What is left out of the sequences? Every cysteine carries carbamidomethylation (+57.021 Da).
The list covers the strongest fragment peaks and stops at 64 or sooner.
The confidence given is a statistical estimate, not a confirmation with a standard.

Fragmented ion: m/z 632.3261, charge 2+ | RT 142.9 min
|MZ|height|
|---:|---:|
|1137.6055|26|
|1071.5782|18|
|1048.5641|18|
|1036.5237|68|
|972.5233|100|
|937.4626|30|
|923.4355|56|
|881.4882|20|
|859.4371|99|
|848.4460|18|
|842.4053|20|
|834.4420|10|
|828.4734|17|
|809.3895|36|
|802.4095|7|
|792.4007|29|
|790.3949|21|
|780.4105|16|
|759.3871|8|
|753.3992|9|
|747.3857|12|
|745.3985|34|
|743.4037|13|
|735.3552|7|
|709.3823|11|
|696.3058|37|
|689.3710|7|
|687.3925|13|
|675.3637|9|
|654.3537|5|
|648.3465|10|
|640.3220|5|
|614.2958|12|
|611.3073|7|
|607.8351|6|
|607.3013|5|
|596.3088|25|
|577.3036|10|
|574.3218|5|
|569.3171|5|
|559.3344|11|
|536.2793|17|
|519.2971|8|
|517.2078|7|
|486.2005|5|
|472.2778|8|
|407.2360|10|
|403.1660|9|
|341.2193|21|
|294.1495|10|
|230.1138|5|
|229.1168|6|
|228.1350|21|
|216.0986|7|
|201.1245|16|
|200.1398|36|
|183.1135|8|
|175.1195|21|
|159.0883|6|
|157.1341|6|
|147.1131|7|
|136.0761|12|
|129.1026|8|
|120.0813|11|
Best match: NLLNLCELM(+15.99)K [0.99]
PTMs: oxidation on M9
Chemical formula: C53H94N14O17S2
Intensity explained: 51%
Bonds covered: 8 of 9
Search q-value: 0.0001
Source protein: Exportin, putative (BN1205_002330, B9QCZ2)
Species: Toxoplasma gondii
Precursor neutral mass: 1262.638 Da
Order taken from the database: N1-L2
Fragment matches: 972.52 y8-CH4SO, 859.44 y7-CH4SO, 1036.52 y8, 923.44 y7, 696.31 y5, 200.14 a2, 809.39 y6, 745.40 y6-CH4SO, 228.14 b2, 341.22 b3, 536.28 y4, 294.15 y2, 407.24 y3, 403.17 int. LCE, 129.10 y1-H2O, 472.28 y4-CH4SO, 517.21 int. NLCE, 147.11 y1

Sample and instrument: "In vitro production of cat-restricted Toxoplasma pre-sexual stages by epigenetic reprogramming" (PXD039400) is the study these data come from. Species in the dataset: Homo sapiens and Toxoplasma gondii RH. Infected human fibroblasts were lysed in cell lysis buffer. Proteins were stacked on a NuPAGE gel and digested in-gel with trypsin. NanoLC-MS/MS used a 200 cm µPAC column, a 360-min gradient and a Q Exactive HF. The sample: strain: RH AP2XII-1 mAID / AP2XI-2 mAID; material: infected human foreskin fibroblast cells; genotype: AP2XII-1 and AP2XI-2 conditional double knockdown (auxin-inducible degron); treatment: indole-3-acetic acid (AP2 depletion); time: 48 h; medium: DMEM with 10% fetal bovine serum. Digestion of the proteins employed trypsin. The mass spectrometer was Q Exactive HF.